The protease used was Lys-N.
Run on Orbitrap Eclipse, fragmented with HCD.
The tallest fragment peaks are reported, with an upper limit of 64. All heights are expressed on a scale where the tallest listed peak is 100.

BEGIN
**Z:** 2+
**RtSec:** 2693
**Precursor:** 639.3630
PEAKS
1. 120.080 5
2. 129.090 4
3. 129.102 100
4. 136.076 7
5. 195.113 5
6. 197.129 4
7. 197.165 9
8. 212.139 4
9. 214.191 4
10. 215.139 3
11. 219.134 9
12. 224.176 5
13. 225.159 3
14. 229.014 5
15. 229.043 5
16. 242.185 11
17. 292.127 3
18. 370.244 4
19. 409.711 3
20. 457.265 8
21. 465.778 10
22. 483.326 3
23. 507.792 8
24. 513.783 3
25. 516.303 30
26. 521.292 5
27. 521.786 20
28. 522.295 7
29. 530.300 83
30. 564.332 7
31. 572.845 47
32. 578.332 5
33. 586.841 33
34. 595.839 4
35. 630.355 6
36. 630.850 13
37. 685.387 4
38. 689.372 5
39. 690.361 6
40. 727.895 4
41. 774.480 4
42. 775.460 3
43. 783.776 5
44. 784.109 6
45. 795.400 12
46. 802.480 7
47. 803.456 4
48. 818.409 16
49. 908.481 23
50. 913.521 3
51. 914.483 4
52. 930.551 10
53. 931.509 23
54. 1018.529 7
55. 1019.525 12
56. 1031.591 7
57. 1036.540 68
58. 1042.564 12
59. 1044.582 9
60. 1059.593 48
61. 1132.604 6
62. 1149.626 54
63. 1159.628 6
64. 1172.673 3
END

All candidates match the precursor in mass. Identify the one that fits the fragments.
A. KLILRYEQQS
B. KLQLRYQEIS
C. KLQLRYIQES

B, KLQLRYQEIS.

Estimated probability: 99%
Assignments:
530.300: b(8)++
1036.540: y(8)
1149.626: y(9)
1059.593: b(8)
586.841: b(9)++
908.481: y(7)
521.786: b(8)-NH3++
630.850: p-NH3++
795.400: y(6)
1042.564: b(8)-NH3
242.185: b(2)
465.778: b(7)++
930.551: b(7)
219.134: y(2)
457.265: b(7)-NH3++
136.076: imm. Y
1031.591: a(8)
1018.529: y(8)-H2O
1132.604: y(9)-NH3
630.355: p-H2O++
578.332: b(9)-NH3++
521.292: b(8)-H2O++
224.176: b(2)-H2O
370.244: b(3)
214.191: a(2)
225.159: b(2)-NH3
292.127: YQ internal
1172.673: b(9)
483.326: b(4)
913.521: b(7)-NH3